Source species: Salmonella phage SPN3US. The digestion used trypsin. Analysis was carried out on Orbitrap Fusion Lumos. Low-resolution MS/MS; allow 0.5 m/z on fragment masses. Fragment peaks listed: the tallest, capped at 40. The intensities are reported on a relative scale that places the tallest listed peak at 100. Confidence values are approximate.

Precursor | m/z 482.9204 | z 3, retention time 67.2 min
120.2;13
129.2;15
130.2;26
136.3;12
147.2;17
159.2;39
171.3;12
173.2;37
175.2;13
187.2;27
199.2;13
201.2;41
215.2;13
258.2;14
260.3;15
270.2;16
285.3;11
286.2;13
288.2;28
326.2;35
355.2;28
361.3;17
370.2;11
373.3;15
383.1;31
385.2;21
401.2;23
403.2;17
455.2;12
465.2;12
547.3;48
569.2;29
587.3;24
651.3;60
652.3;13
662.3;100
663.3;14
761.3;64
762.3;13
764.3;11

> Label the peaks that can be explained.
y_1: 147.2
y_2: 260.3
y_3: 361.3
y_5: 547.3
y_6: 662.3
y_7: 761.3
b_3: 288.2
b_4: 401.2
b_4++: 201.2
b_5: 587.3
b_12++: 651.3
b_5-H2O: 569.2
immonium W: 159.2
y_6 isotope: 663.3
y_7 isotope: 762.3

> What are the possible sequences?
ESAIWVVDGETIK, probability 0.99

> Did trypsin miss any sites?
Missed sites: 0.

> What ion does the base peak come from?
The signal at m/z 662.3 corresponds to y_6, namely the last 6 residues (DGETIK), charge 1+.

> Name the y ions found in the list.
y1, y2, y3, y5, y6 and y7.

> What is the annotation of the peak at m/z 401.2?
Identity of m/z 401.2: b_4 - the first 4 residues (ESAI), charge 1+.